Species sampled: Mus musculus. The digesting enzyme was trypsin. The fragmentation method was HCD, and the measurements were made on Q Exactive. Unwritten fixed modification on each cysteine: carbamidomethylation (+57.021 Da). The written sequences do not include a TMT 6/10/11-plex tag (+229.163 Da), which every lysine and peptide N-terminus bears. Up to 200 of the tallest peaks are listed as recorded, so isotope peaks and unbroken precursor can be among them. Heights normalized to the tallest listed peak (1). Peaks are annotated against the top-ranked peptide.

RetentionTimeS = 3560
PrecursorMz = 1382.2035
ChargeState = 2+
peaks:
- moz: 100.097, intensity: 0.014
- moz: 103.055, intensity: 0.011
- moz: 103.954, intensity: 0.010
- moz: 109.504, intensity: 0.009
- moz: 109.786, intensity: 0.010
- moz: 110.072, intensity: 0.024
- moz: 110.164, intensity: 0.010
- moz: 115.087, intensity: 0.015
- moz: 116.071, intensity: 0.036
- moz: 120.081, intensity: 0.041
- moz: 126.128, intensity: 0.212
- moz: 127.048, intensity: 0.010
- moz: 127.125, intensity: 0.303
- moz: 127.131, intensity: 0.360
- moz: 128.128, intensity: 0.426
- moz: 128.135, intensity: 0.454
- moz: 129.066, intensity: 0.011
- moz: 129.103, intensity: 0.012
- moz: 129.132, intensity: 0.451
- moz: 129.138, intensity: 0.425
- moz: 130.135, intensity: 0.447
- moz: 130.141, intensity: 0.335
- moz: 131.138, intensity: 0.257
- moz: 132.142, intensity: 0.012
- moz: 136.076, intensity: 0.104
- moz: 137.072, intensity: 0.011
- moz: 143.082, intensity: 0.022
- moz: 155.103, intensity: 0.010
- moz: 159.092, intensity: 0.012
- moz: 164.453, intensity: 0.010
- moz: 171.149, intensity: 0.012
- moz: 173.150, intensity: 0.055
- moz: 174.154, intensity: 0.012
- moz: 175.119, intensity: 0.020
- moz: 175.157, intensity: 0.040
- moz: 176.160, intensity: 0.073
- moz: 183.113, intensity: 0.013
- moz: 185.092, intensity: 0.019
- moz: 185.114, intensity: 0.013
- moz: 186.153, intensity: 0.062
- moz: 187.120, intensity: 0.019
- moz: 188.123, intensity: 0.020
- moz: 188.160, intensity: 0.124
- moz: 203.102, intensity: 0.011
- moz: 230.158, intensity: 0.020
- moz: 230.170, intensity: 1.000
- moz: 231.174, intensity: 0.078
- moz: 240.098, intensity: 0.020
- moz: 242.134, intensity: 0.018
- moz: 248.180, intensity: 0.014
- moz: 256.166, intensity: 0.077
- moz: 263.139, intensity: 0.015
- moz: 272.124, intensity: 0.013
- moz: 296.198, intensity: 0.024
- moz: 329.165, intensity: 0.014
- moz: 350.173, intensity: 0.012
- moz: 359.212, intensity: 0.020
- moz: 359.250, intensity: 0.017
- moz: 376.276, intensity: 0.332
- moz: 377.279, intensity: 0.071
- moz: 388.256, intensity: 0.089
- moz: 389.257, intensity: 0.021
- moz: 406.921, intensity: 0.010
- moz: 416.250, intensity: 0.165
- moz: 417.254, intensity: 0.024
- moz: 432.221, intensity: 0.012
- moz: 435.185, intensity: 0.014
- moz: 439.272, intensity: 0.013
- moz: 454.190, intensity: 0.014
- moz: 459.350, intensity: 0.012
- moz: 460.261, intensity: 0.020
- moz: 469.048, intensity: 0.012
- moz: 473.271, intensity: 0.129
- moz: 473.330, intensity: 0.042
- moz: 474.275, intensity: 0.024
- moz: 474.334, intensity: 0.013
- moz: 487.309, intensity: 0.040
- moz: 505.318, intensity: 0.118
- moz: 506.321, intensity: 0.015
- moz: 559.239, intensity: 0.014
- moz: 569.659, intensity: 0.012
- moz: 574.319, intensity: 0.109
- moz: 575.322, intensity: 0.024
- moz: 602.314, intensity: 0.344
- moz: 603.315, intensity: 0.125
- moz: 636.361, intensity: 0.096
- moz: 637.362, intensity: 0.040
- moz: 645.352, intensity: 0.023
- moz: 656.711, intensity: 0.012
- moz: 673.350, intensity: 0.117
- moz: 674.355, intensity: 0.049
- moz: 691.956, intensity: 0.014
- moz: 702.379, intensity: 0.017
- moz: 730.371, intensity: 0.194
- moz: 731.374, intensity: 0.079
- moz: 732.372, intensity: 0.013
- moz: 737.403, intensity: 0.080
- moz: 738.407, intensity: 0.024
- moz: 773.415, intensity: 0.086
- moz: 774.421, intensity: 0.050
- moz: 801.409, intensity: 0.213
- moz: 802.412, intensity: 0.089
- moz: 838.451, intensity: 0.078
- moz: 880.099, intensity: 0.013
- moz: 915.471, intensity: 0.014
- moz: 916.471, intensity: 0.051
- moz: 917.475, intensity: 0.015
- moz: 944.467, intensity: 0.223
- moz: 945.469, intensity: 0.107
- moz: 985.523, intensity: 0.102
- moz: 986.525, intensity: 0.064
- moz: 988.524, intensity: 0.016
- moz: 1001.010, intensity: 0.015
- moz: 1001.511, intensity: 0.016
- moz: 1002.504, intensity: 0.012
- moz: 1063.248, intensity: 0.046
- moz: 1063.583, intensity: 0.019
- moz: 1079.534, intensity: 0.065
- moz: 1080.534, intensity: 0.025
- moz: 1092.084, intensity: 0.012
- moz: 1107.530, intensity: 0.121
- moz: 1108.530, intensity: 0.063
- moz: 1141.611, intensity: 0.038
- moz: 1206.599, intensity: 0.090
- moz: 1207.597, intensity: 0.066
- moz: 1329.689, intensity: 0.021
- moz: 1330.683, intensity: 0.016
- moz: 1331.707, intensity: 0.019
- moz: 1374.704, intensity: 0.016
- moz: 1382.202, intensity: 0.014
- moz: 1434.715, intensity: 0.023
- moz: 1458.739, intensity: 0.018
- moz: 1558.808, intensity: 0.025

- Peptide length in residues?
  21 residues long.

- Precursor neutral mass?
  2762.392 Da, obtained as 2 × (m/z − 1.00728).

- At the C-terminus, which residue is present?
  K, lysine.

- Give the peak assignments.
  376.276 -> y1 +K, 505.318 -> y2 +E, 636.361 -> y3 +M, 737.403 -> y4 +T, 838.451 -> y5 +T, 985.523 -> y6 +F, 1141.611 -> y8 +GV, 1329.689 -> y10 +ST, 1458.739 -> y11 +E, 416.250 -> b1 +W, 473.271 -> b2 +G, 602.314 -> b3 +E, 673.350 -> b4 +A, 730.371 -> b5 +G, 801.409 -> b6 +A, 944.467 -> b7 +E[Methyl], 1107.530 -> b8 +Y, 1206.599 -> b9 +V, 1434.715 -> b11 +VE, 359.250 -> y1-NH3, 487.309 -> y2-H2O, 388.256 -> a1, 574.319 -> a3, 645.352 -> a4, 702.379 -> a5, 773.415 -> a6, 916.471 -> a7, 1079.534 -> a8, 1382.202 -> prec++, 129.066 -> internal AG, 185.092 -> internal TT-H2O, 203.102 -> internal TT, 263.139 -> internal YV, 272.124 -> internal GAE[Methyl], 350.173 -> internal FTT, 435.185 -> internal GAE[Methyl]Y, 120.081 -> immonium F, 136.076 -> immonium Y, 159.092 -> immonium W, 230.170 -> intact tag, 126.128 -> reporter, 127.125 -> reporter, 127.131 -> reporter, 128.128 -> reporter, 128.135 -> reporter, 129.132 -> reporter, 129.138 -> reporter, 130.135 -> reporter, 130.141 -> reporter, 131.138 -> reporter, 132.142 -> reporter M+1, 231.174 -> intact tag M+1, 377.279 -> y1 M+1, 389.257 -> a1 M+1, 417.254 -> b1 M+1, 474.275 -> b2 M+1, 506.321 -> y2 M+1, 575.322 -> a3 M+1, 603.315 -> b3 M+1, 637.362 -> y3 M+1, 674.355 -> b4 M+1, 731.374 -> b5 M+1, 732.372 -> b5 M+2, 738.407 -> y4 M+1, 774.421 -> a6 M+1, 802.412 -> b6 M+1, 917.475 -> a7 M+1, 945.469 -> b7 M+1, 986.525 -> y6 M+1, 1080.534 -> a8 M+1, 1108.530 -> b8 M+1, 1207.597 -> b9 M+1, 1330.683 -> y10 M+1

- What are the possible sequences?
  WGEAGAE[Methyl]YVVESTGVFTTMEK
Posterior probability: 90%

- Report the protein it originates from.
  Glyceraldehyde-3-phosphate dehydrogenase (Gapdh, P16858), residues 85 to 105; number of other genes with the same peptide: 2.

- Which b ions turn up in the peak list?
  b1, b2, b3, b4, b5, b6, b7, b8, b9 and b11.

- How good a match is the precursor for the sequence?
  Calculated m/z 1382.2012 implies an error of +1.7 ppm.